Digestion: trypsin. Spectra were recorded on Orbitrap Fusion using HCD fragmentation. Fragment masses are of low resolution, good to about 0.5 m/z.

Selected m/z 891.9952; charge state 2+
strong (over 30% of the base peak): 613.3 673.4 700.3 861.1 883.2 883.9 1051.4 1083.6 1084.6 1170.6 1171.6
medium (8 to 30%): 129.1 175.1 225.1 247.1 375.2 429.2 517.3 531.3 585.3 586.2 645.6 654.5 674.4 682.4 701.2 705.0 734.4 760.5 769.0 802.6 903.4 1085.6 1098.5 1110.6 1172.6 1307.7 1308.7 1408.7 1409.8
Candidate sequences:
#1 VFQTHSPVVDSIAVKR (prob. 0.99)
Mods: none
Molecular formula: C80H131N23O23
Monoisotopic mass: 1781.9788 Da
Error: -1.7 ppm
Explained intensity: 69%
Bonds covered: 7 of 15
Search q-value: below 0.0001
Neutral mass: 1781.976 Da
Stretches of unproven order: V1-F2, P7-D10, S11-K15
Peaks accounted for: 175.1 [y1] | 673.4 [y6] | 1083.6 [y10] | 1170.6 [y11] | 1307.7 [y12] | 654.5 [y12^2+] | 1408.7 [y13] | 705.0 [y13^2+] | 769.0 [y14^2+] | 247.1 [b2] | 375.2 [b3] | 613.3 [b5] | 700.3 [b6] | 1110.6 [b10] | 682.4 [b6-H2O] | 585.3 [a5] | 883.2 [parent-H2O^2+] | 883.9 [parent-NH3^2+] | 674.4 [y6 13C] | 1084.6 [y10 13C] | 1171.6 [y11 13C] | 1409.8 [y13 13C]